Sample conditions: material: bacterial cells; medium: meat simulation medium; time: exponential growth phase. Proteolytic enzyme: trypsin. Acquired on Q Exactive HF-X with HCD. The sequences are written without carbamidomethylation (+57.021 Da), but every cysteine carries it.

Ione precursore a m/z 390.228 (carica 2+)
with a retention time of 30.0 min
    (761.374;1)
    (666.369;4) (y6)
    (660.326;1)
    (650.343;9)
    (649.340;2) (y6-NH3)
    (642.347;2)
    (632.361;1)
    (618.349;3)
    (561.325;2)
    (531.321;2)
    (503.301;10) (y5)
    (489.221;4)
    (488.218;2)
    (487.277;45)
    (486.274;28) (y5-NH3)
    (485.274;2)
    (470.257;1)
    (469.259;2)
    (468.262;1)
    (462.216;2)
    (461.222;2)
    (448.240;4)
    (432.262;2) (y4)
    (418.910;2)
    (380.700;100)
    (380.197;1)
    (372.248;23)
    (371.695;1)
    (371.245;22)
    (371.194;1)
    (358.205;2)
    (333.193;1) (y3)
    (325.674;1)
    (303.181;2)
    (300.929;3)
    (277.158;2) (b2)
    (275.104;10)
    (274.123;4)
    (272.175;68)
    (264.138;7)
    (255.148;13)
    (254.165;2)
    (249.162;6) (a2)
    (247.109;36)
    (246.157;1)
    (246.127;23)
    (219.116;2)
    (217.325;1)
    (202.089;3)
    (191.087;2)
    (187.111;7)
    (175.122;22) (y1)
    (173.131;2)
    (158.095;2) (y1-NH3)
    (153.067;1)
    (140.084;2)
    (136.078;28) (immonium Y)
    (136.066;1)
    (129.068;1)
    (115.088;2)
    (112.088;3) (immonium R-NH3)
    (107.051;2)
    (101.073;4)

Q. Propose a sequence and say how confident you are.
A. IYAVASR
Confidence: strong, 90%
Other candidates: none in contention

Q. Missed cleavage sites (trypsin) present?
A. None present.